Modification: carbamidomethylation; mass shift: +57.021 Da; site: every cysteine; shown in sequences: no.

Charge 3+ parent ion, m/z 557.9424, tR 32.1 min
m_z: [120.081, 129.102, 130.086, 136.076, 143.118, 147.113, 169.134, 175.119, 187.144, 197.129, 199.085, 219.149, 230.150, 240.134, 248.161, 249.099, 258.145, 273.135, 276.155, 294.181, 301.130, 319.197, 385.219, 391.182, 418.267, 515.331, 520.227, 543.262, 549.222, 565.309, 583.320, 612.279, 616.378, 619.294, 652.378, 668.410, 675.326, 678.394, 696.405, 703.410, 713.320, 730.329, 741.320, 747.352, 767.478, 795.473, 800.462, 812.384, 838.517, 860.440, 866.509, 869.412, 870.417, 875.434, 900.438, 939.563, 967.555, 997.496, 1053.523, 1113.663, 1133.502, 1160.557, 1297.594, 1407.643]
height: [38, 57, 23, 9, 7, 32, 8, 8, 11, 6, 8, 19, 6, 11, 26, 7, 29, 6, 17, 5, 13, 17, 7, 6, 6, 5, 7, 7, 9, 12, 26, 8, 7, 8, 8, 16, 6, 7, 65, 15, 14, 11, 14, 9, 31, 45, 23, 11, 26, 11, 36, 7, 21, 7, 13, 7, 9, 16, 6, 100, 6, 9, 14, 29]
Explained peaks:
ion	m/z
y1	147.113
y2	276.155
y3	391.182
y4	520.227
y5	619.294
y6	747.352
y7	860.440
y8	997.496
y9	1160.557
b5	675.326
b6	812.384
b8	1053.523
y1-H2O	129.102
y1-NH3	130.086
y2-H2O	258.145
y6-NH3	730.329
a2	219.149
F immonium	120.081
Y immonium	136.076
Potential peptides:
1) VFQHYHIQVEDEK, probability 0.99
Mods: none; Molecular formula: C76H110N20O23; Error: +0.1 ppm; Explained intensity: 31%; Observed mass: 1670.805 Da; Order not fixed by the main ion series: V1-H4
Looks chimeric with: RDIPTIVATK/2 at m/z 557.34, with y2 248.161, y3 319.197, b3 385.219, y4 418.267, b5 583.320, b6 696.405, b7 795.473, b8 866.509, b9 967.555

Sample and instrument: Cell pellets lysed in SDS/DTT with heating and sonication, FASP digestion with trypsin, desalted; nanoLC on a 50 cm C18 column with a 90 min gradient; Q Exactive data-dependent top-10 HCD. The sample: organism: Treponema phagedenis; material: cell pellet. The peptides result from digestion with trypsin. Instrument used: Q Exactive.